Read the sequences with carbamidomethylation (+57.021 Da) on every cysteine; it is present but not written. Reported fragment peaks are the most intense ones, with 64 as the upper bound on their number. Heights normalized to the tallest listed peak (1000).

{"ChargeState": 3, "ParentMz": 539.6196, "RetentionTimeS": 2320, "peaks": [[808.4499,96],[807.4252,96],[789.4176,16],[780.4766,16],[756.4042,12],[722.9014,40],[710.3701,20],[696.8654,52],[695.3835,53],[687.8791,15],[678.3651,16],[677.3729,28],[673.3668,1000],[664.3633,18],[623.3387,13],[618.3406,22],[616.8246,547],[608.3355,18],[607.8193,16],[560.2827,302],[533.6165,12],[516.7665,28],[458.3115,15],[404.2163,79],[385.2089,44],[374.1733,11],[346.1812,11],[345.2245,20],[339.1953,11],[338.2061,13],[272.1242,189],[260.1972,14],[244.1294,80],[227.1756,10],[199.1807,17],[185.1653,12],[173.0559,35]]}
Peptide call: DGVLLSREECLLGR
How sure: secure
Close rivals: none close
Modifications: only the fixed ones | Stretches of unproven order: D1-G2, R7-E9, L12-R14
Fragment matches: [(173.0559, "b2"), (199.1807, "internal LL-CO"), (227.1756, "internal LL"), (244.1294, "a3"), (272.1242, "b3"), (345.2245, "y3"), (385.2089, "b4"), (458.3115, "y4"), (516.7665, "y8^2"), (533.6165, "precursor-H2O^3"), (560.2827, "y9^2"), (607.8193, "y10-H2O^2"), (616.8246, "y10^2"), (618.3406, "y5"), (664.3633, "y11-H2O^2"), (673.3668, "y11^2"), (722.9014, "y12^2")]

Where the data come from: Sample details: run type: standard. Spectra were acquired by HCD fragmentation. Sample: chemically synthesised peptides.